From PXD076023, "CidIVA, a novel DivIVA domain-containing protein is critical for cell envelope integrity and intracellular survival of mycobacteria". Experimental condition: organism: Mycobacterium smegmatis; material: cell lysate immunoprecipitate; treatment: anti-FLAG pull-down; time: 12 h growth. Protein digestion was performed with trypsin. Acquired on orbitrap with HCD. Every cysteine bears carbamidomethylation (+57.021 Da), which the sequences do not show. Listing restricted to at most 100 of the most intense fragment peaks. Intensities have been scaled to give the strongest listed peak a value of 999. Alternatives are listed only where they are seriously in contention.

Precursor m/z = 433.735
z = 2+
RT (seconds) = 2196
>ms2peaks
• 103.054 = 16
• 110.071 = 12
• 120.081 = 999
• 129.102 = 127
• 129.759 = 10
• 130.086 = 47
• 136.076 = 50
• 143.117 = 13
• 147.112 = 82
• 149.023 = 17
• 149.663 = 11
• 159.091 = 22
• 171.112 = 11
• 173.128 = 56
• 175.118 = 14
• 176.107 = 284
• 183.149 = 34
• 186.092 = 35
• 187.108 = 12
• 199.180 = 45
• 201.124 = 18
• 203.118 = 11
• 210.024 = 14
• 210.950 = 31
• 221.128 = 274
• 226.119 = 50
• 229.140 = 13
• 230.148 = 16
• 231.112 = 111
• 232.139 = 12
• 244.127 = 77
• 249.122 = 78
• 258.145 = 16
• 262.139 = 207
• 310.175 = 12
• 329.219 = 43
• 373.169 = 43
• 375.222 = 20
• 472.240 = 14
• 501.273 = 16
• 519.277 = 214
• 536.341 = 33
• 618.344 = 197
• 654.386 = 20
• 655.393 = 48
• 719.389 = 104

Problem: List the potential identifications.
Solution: FTVSGIDK
Assignment confidence: 0.99

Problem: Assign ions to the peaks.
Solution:
147.112  y1
262.139  y2
375.222  y3
519.277  y5
618.344  y6
719.389  y7
249.122  b2
129.102  y1-H2O
130.086  y1-NH3
244.127  y2-H2O
231.112  b2-H2O
221.128  a2
143.117  int GI-CO
171.112  int GI
173.128  int TV-CO
187.108  int VS
201.124  int TV
258.145  int SGI
373.169  int SGID
120.081  imm F

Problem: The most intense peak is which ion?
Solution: The signal at m/z 120.081 corresponds to imm F, namely the immonium ion of phenylalanine.